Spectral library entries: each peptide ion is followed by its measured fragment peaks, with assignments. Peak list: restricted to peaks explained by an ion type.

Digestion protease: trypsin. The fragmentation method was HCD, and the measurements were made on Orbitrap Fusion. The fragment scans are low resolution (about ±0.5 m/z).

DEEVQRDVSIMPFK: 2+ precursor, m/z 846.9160
129.0	35	y1-H2O
147.1	35	y1
217.1	21	a2
245.0	24	b2
294.2	17	y2
373.2	11	y3-H2O
374.1	9	b3
391.2	100	y3
392.2	19	y3 13C
522.2	16	y4
601.2	26	b5
722.3	9	y6
725.0	9	y12²⁺
789.4	24	y13²⁺
872.4	15	b7
1040.5	9	b9-H2O
1058.4	16	b9
1143.5	13	a10
1171.5	35	b10
1172.5	17	b10 13C
1302.5	66	b11
1303.5	59	b11 13C
Certainty: very high, 99%